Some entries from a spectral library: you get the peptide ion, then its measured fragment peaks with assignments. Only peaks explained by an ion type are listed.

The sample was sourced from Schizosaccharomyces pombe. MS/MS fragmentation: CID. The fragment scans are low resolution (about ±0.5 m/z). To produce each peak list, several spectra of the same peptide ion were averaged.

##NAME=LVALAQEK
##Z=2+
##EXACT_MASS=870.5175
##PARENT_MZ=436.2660
Peak | mz | norm. int. | assignment
1 | 185.2 | 157 | a(2)
2 | 213.1 | 175 | b(2)
3 | 284.2 | 43 | b(3)
4 | 397.3 | 48 | b(4)
5 | 404.1 | 55 | y(3)
6 | 427.0 | 318 | p-H2O 2+
7 | 468.2 | 23 | b(5)
8 | 475.2 | 135 | y(4)
9 | 588.4 | 102 | y(5)
10 | 659.3 | 1000 | y(6)
Assignment confidence: 0.99

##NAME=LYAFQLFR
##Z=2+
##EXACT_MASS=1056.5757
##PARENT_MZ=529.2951
Peak | mz | norm. int. | assignment
1 | 175.2 | 21 | y(1)
2 | 249.2 | 232 | a(2)
3 | 277.1 | 196 | b(2)
4 | 322.2 | 118 | y(2)
5 | 348.2 | 73 | b(3)
6 | 435.3 | 97 | y(3)
7 | 467.3 | 39 | a(4)
8 | 472.8 | 21 | y(7) 2+
9 | 495.3 | 33 | b(4)
10 | 520.4 | 83 | p-H2O 2+
11 | 563.4 | 139 | y(4)
12 | 564.4 | 18 | y(4) iso1
13 | 623.3 | 38 | b(5)
14 | 710.4 | 248 | y(5)
15 | 711.5 | 53 | y(5) iso1
16 | 736.5 | 77 | b(6)
17 | 781.4 | 1000 | y(6)
18 | 782.5 | 176 | y(6) iso1
19 | 883.5 | 41 | b(7)
20 | 944.4 | 37 | y(7)
Assignment confidence: 0.99